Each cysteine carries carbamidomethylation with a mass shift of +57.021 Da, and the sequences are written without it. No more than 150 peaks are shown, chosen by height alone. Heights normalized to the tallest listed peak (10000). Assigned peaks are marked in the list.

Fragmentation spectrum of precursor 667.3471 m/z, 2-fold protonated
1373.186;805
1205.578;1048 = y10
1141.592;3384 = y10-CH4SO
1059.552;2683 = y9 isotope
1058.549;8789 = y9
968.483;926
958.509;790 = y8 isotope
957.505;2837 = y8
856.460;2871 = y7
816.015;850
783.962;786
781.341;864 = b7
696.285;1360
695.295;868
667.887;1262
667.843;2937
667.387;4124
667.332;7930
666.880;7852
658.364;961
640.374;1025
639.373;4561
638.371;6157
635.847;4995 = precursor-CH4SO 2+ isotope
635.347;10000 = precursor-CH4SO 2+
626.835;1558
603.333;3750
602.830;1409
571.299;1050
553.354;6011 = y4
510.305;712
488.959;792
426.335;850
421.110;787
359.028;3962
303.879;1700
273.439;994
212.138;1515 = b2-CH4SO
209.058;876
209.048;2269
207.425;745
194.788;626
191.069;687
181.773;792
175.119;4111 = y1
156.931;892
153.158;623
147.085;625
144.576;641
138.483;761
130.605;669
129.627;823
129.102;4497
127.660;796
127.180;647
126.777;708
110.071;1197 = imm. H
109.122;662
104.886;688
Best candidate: KM[+15.9949]TTSTDHLKR (0.99)
Modified residues: oxidation on M2
Precursor mass error: -1.8 ppm
Share of listed intensity explained: 39%
Cleavages seen: 6 of 10
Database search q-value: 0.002
Observed mass: 1332.680 Da
Stretches of unproven order: S5-D7, H8-K10

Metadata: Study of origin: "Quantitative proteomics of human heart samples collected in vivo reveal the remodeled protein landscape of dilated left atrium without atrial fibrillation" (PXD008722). Species of origin: Homo sapiens. Conditions of this sample: material: right atrium biopsy; clinical group: mitral valve regurgitation; fraction: 12. The protein sample was treated with trypsin for digestion. Mass spectrometer: Q Exactive. Fragmentation method: HCD.